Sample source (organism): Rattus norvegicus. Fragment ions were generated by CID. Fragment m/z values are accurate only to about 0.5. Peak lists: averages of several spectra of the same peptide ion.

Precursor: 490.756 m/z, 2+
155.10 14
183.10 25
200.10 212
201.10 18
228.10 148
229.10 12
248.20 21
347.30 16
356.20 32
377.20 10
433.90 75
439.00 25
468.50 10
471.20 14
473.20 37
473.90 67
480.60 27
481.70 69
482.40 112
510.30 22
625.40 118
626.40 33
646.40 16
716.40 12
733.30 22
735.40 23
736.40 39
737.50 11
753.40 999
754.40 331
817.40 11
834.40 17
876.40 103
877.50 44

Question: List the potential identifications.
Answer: NIQDYVTK
Confidence in the match: secure

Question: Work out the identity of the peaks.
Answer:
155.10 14 ?
183.10 25 ?
200.10 212 a2
201.10 18 ?
228.10 148 b2
229.10 12 ?
248.20 21 y2
347.30 16 ?
356.20 32 b3
377.20 10 ?
433.90 75 y7++
439.00 25 ?
468.50 10 ?
471.20 14 b4
473.20 37 ?
473.90 67 ?
480.60 27 ?
481.70 69 parent-H2O++
482.40 112 ?
510.30 22 y4
625.40 118 y5
626.40 33 y5 isotope
646.40 16 ?
716.40 12 ?
733.30 22 b6
735.40 23 y6-H2O
736.40 39 y6-NH3
737.50 11 y6-NH3 isotope
753.40 999 y6
754.40 331 y6 isotope
817.40 11 b7-NH3
834.40 17 b7
876.40 103 ?
877.50 44 ?

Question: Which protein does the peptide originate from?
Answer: Alpha-S2-casein-like B (Csn1s2b, Q8CGR3), residues 126 to 133.

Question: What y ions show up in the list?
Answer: y2, y4, y5, y6 and y7.

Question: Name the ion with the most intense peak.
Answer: mz=753.40; ion=y6; description=the last 6 residues (QDYVTK), charge 1+